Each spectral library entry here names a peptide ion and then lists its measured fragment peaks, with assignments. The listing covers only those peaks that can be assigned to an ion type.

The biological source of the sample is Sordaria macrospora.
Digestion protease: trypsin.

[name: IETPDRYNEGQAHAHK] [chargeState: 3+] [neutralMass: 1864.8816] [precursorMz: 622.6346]
m/z;Height;annotation
147.113;5;y1
209.103;5;internal-AH
215.139;52;a2
243.134;47;b2
266.162;7;y2-18
284.171;18;y2
344.181;3;b3
355.209;4;y3
492.267;3;y4
563.304;5;y5
752.849;6;y13-18^2+
761.858;41;y13^2+
867.900;14;y15-18^2+
876.907;26;y15^2+
1605.746;15;y14-18
1623.763;100;y14
//
Assignment confidence: 0.99

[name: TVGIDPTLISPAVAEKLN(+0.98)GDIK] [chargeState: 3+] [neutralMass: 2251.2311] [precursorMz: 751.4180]
m/z;Height;annotation
171.113;10;internal-GI
173.129;100;a2
181.097;6;internal-PT-18
199.109;6;internal-PT
201.123;48;b2
242.187;2;y2-18
258.145;46;b3
260.198;24;y2
268.166;2;internal-PAV
286.141;9;internal-GID
294.181;13;internal-PTL-18
296.123;10;internal-DPT-18
312.192;16;internal-PTL
314.135;10;internal-DPT
343.234;14;a4
371.229;3;b4
385.207;3;internal-VGID
425.275;7;internal-PTLI
427.216;9;internal-IDPT
432.244;11;y4
468.246;5;b5-18
486.258;6;b5
512.308;7;internal-PTLIS
547.271;12;y5
660.357;6;y6
788.451;4;y7
797.437;3;b8
883.995;3;y17^2+
917.499;3;y8
988.535;14;y9
989.522;7;y19-17^2+
1087.590;4;y10
1158.628;2;y11
1238.683;3;y12-17
1255.691;59;y12
1325.711;3;y13-17
1342.717;55;y13
1455.815;14;y14
1456.808;20;y14 isotope
//
Assignment confidence: 0.99

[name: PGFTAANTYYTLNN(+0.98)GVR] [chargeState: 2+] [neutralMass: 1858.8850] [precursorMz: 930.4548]
m/z;Height;annotation
136.076;10;Imm-Y
155.082;41;b2
175.119;15;y1
274.155;11;a3
302.150;34;b3
306.147;4;internal-GFT
320.163;5;internal-FTA
331.209;62;y3
375.206;6;a4
385.187;25;b4-18
403.198;18;b4
429.209;4;y4-17
446.239;17;y4
456.225;21;b5-18
474.237;16;b5
517.276;7;a6
527.264;10;b6-18
543.257;4;y5-17
545.273;19;b6
560.279;14;y5
642.290;10;b7-17
659.316;6;b7
673.364;13;y6
742.358;5;b8-18
774.411;32;y7
905.420;4;b9-18
906.402;4;b9-17
921.443;8;precursor-18^2+
937.476;61;y8
1100.537;63;y9
1183.584;5;y10-18
1201.584;71;y10
1298.605;12;y11-17
1315.628;100;y11
1368.656;7;y12-18
1369.641;13;y12-17
1386.663;86;y12
1457.702;61;y13
1558.754;31;y14
1762.847;8;y16
//
Assignment confidence: 0.99

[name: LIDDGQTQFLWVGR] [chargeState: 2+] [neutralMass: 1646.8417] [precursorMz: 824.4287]
m/z;Height;annotation
175.119;8;y1
186.087;3;internal-GQ
199.180;90;a2
215.114;2;y2-17
227.175;23;b2
229.118;2;internal-ID
231.060;5;internal-DD
232.140;51;y2
288.082;4;internal-DDG
301.113;3;internal-DGQ
331.208;40;y3
342.201;11;b3
344.146;2;internal-IDD
401.165;5;internal-IDDG
416.138;6;internal-DDGQ
447.237;1;internal-FLW
457.227;5;b4
514.248;1;b5
517.288;61;y4
630.372;31;y5
642.308;2;b6
777.439;41;y6
888.468;2;y7-17
905.503;36;y7
1000.479;2;b9-18
1006.544;69;y8
1018.475;2;b9
1134.600;16;y9
1173.620;2;y10-18
1191.627;45;y10
1306.653;35;y11
1421.686;100;y12
//
Assignment confidence: 0.99